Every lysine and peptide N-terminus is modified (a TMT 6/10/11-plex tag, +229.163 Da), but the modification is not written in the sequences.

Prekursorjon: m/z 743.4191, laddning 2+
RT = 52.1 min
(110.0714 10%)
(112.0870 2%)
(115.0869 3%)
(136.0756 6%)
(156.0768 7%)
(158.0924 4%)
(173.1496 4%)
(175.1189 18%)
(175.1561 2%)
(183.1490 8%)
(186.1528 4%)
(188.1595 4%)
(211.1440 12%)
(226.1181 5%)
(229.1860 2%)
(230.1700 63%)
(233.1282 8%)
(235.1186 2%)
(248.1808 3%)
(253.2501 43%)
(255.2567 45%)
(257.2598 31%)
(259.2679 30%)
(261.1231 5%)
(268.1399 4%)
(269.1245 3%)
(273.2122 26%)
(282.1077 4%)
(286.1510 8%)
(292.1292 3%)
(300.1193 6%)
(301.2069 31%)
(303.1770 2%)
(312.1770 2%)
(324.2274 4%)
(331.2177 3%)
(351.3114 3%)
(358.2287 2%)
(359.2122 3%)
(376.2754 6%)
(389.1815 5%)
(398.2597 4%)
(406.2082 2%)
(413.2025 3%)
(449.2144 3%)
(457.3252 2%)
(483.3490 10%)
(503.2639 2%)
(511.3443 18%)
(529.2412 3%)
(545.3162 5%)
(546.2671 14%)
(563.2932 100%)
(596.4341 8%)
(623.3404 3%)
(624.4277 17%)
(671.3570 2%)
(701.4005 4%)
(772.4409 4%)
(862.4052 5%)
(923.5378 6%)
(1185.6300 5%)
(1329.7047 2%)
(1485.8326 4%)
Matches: {"APLLPSDPYQR": "99%"}
Modified residues: only the fixed ones
Formula: C65[13C]4H109N16[15N]O19
Precursor error: +3.1 ppm
Protein: Glutathione S-transferase (KIW84_010131, A0A9D5BB42)
Taxon: Pisum sativum
Measured neutral mass: 1484.824 Da
Order not shown by the fragments: P5-D7, P8-Y9
Annotated peaks: imm R-NH3 at 112.0870 | imm Y at 136.0756 | y1-NH3+ at 158.0924 | y1+ at 175.1189 | int. PL-CO at 183.1490 | int. PL at 211.1440 | tag ion at 230.1700 | int. PY-CO at 233.1282 | int. PY at 261.1231 | a1+ at 273.2122 | int. PSD-H2O at 282.1077 | y2-NH3+ at 286.1510 | int. YQ at 292.1292 | int. PSD at 300.1193 | b1+ at 301.2069 | y2+ at 303.1770 | int. PLL at 324.2274 | int. PYQ at 389.1815 | b2+ at 398.2597 | int. LPSD at 413.2025 | y3-NH3+ at 449.2144 | a3+ at 483.3490 | b3+ at 511.3443 | y4-NH3+ at 546.2671 | y4+ at 563.2932 | a4+ at 596.4341 | int. PLLPSD at 623.3404 | b4+ at 624.4277 | y7+ at 862.4052 | b7+ at 923.5378 | y10+ at 1185.6300 | p+ at 1485.8326

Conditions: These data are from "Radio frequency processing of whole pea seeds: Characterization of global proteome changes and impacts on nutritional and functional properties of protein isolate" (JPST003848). organism=Lathyrus oleraceus subsp. oleraceus. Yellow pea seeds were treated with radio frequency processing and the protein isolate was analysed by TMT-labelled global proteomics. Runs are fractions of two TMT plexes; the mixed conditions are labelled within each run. The sample: material: seed protein isolate. Proteins were digested with trypsin. The measurements were made on Q Exactive.